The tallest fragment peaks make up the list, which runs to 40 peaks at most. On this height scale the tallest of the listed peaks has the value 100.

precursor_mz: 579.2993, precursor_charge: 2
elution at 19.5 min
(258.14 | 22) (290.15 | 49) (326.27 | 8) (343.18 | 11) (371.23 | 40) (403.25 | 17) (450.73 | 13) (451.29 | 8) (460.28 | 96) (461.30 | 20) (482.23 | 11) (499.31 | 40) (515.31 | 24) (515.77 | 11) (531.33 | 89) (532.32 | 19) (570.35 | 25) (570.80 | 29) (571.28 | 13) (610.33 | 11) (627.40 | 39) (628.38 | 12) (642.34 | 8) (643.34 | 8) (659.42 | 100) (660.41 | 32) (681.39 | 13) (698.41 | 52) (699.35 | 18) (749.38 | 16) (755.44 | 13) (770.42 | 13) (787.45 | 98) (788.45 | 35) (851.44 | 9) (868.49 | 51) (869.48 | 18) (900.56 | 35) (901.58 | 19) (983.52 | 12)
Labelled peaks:
* 258.14 = b3
* 290.15 = y2
* 343.18 = a4
* 371.23 = b4
* 403.25 = y3
* 450.73 = y8^2+
* 460.28 = y4
* 461.30 = y4 M+1
* 482.23 = b5-NH3
* 499.31 = b5
* 515.31 = y9^2+
* 531.33 = y5
* 532.32 = y5 M+1
* 570.35 = parent-H2O^2+
* 610.33 = b6-NH3
* 627.40 = b6
* 628.38 = b6 M+1
* 642.34 = y6-NH3
* 659.42 = y6
* 660.41 = y6 M+1
* 681.39 = b7-NH3
* 698.41 = b7
* 699.35 = b7 M+1
* 755.44 = b8
* 770.42 = y7-NH3
* 787.45 = y7
* 788.45 = y7 M+1
* 851.44 = b9-NH3
* 868.49 = b9
* 869.48 = b9 M+1
* 900.56 = y8
* 901.58 = y8 M+1
* 983.52 = b10
Top hit: GAELQQAGIDR
Est. probability: 0.99
Competing matches: none in contention
PTMs: none
Error: +0.3 ppm
Explained intensity: 92%
Source protein: Uridylate kinase (pyrH, Q8G484)
Observed mass: 1156.584 Da
Stretches of unproven order: G1-A2

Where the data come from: Species listed for the study: Bifidobacterium longum subsp. infantis and Bifidobacterium longum subsp. infantis ATCC 15697 = JCM 1222 = DSM 20088. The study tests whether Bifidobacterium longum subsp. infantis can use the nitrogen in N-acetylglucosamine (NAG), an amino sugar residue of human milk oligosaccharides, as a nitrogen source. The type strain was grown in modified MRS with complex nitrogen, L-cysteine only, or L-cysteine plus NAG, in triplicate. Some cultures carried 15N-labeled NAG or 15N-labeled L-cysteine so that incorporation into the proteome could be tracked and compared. The protein sample was treated with trypsin for digestion. Spectra were acquired on Orbitrap Fusion. The fragment scans are low resolution (about ±0.5 m/z).